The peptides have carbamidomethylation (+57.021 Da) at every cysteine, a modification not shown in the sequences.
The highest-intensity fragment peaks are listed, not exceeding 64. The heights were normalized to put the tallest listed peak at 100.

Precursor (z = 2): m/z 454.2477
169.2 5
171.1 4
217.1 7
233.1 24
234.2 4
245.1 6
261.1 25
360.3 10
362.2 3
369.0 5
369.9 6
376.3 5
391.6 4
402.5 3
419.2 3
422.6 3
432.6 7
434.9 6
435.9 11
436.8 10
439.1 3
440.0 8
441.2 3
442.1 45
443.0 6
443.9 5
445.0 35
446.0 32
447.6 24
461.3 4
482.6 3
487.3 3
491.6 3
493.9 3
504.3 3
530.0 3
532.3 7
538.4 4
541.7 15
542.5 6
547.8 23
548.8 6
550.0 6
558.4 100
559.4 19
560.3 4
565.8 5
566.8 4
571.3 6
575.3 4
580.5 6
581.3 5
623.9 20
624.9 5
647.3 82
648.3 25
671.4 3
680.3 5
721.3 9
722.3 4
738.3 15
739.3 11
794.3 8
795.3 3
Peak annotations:
647.3: y6
794.3: y7
360.3: b3
461.3: b4
532.3: b5
233.1: a2
504.3: a5
261.1: y2 or b2
445.0: parent-H2O(2+)
648.3: y6 isotope
795.3: y7 isotope
Suggested sequence: LFVTADNK
ID confidence: 99%
Chemical formula: C41H66N10O13
Mass error: -0.3 ppm
Share of listed intensity explained: 30%
Bond coverage: 5 of 7
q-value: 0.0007
Protein: Uncharacterized protein (KP509_04G069200, A0A8T2V1H7)
Residues: 443-450
Taxon: Ceratopteris richardii
Measured neutral mass: 906.481 Da
Residues whose order the peaks leave open: D6-K8

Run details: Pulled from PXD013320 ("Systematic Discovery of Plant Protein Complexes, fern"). The sample originates from Ceratopteris richardii. The sample: run type: fraction series; material: frond extract; extract: native extract, size exclusion chromatography. Digestion was done with trypsin. The instrument in this experiment was Orbitrap Fusion. Expect fragment mass errors of up to 0.5 m/z.